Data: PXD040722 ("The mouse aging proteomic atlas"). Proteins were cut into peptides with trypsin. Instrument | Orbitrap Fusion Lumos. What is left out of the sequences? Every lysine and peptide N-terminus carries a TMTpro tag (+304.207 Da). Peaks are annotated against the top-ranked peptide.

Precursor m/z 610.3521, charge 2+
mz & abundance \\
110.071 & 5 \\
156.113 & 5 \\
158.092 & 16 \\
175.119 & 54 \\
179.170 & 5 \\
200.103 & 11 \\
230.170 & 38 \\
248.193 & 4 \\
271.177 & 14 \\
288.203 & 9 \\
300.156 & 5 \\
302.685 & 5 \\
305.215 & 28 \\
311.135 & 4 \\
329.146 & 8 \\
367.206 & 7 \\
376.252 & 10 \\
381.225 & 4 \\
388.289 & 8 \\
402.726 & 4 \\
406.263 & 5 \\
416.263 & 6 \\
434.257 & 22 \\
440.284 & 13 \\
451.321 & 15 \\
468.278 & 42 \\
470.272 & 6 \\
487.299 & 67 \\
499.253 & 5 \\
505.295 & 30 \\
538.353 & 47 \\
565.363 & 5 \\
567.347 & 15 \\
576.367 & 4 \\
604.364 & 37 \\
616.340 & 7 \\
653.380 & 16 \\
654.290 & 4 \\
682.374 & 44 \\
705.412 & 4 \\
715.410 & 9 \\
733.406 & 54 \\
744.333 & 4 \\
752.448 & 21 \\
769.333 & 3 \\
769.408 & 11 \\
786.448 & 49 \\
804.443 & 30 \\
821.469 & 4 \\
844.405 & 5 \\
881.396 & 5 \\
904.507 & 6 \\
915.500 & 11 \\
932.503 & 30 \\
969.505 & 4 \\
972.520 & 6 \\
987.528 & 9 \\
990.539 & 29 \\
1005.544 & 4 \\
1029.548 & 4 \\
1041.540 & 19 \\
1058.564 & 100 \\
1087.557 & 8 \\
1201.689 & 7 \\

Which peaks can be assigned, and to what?
175.119 is y1; 288.203 is y2; 416.263 is y3; 487.299 is y4; 616.340 is y5; 715.410 is y6; 786.448 is y7; 434.257 is b1; 505.295 is b2; 604.364 is b3; 733.406 is b4; 804.443 is b5; 932.503 is b6; 158.092 is y1-NH3; 271.177 is y2-NH3; 470.272 is y4-NH3; 406.263 is a1; 576.367 is a3; 705.412 is a4; 904.507 is a6; 200.103 is int. AQ; 300.156 is int. AVE; 311.135 is int. EAQ-H2O; 329.146 is int. EAQ; 305.215 is cleaved tag

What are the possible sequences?
EAVEAQIR [secure, 99%]

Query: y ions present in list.
y1, y2, y3, y4, y5, y6 and y7.

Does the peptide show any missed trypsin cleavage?
No missed sites.

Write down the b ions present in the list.
b1, b2, b3, b4, b5 and b6.